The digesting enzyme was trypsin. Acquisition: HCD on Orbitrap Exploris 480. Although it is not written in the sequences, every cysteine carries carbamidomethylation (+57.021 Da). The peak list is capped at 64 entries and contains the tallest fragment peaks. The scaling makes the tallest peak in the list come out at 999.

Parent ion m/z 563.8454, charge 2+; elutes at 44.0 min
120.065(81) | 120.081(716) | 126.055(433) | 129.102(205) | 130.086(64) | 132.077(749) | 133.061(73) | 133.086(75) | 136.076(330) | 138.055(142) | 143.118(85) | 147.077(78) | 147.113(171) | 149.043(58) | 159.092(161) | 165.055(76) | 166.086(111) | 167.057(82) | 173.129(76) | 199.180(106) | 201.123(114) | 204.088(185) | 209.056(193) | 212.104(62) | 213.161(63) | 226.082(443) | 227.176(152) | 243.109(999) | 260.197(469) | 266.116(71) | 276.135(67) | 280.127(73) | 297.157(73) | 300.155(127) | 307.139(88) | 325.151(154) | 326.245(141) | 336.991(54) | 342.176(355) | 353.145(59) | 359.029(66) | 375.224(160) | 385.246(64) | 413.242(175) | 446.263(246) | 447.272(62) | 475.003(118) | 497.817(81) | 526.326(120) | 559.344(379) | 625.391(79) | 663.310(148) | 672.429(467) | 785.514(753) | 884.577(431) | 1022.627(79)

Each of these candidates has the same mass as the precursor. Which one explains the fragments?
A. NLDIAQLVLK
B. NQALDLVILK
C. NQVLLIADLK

The answer is C, NQVLLIADLK. The matched b and y ions number 2 for A, 4 for B and 10 for C.

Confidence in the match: confident
Peaks accounted for: 147.113 -> y1; 260.197 -> y2; 375.224 -> y3; 446.263 -> y4; 559.344 -> y5; 672.429 -> y6; 785.514 -> y7; 884.577 -> y8; 243.109 -> b2; 342.176 -> b3; 129.102 -> y1-18; 130.086 -> y1-17; 497.817 -> y9-18^2+; 226.082 -> b2-17; 325.151 -> b3-17; 199.180 -> internal LL-28; 213.161 -> internal VL; 227.176 -> internal LL; 300.155 -> internal IAD; 326.245 -> internal VLL; 413.242 -> internal LIAD